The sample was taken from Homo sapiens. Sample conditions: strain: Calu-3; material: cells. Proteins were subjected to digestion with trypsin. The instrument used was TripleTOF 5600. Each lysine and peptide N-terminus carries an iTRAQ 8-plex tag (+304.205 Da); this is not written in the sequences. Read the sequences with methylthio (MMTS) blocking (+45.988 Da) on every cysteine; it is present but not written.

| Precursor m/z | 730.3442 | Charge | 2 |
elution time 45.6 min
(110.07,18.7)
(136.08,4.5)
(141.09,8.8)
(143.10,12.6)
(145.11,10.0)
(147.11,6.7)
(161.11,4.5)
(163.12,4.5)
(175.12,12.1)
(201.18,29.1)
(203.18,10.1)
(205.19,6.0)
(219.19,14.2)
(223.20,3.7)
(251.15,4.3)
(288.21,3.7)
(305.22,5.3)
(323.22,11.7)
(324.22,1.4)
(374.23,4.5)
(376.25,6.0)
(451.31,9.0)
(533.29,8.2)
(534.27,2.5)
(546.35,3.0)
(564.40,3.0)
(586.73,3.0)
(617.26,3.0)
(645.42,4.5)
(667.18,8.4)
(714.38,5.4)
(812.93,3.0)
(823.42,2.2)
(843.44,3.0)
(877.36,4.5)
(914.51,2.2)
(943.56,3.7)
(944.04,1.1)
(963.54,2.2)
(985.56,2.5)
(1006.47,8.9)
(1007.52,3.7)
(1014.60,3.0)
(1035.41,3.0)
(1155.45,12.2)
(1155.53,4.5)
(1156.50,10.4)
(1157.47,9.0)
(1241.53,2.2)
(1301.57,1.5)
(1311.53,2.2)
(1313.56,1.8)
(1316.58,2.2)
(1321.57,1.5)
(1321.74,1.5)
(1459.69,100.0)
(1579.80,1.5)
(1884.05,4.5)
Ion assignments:
| m/z | ion |
|---|---|
| 110.07 | immonium H |
| 136.08 | immonium Y |
| 175.12 | y1 |
| 288.21 | y2 |
| 617.26 | b2 |
| 714.38 | y6 |
| 877.36 | b4 |
| 1006.47 | y8 |
| 1035.41 | b6 |
| 1459.69 | precursor |
Assignment: CYEMASHLR
Reliability: fairly confident, 90%
PTMs: only the fixed ones
Calculated monoisotopic mass: 1458.6725 Da
Precursor mass error: +0.9 ppm
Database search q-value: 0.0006
Protein: Profilin-1 (PFN1, P07737)
Location: 128-136
Organism: Homo sapiens
Precursor neutral mass: 1458.674 Da
Stretches of unproven order: A5-S6